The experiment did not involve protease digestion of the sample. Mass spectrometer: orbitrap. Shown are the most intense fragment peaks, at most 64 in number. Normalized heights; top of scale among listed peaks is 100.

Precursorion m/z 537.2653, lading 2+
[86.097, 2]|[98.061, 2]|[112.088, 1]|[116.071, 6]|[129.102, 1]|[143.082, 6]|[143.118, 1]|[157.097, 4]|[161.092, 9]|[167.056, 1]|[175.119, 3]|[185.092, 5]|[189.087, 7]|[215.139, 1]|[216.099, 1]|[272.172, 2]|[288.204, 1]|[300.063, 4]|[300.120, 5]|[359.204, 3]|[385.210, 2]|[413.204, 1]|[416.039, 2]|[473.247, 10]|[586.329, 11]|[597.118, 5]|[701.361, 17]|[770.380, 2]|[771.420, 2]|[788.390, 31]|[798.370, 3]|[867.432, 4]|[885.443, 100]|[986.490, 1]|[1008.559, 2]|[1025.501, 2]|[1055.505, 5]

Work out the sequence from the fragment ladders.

Precursor m/z 537.2653 at 2+ works out to 1072.516 Da neutral mass.

From a start of water plus a proton (19.018), the y ions read from the C-terminal end:
y1 175.119: +156.101 = R
y2 272.172: +97.053 = P
y3 359.204: +87.032 = S
y4 473.247: +114.043 = N
y5 586.329: +113.082 = L/I
y6 701.361: +115.032 = D
y7 788.390: +87.029 = S
y8 885.443: +97.053 = P
y9 986.490: +101.047 = T
Mass difference, last y ion to MH+: 87.03 = S

Calculated mass 1072.515 Da; matched peptide STPSDINSPR. The steps do not tell L from I, so the letters chosen there are not shown by the ladders.

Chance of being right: 99%
What each peak is: y1 = 175.119; y2 = 272.172; y3 = 359.204; y4 = 473.247; y5 = 586.329; y6 = 701.361; y7 = 788.390; y8 = 885.443; y9 = 986.490; b2 = 189.087; y7-H2O = 770.380; y8-H2O = 867.432; a2 = 161.092; internal-PS-CO = 157.097; internal-PS = 185.092; internal-PSD = 300.120; internal-PSDI = 413.204; immonium L/I = 86.097; immonium R-NH3 = 112.088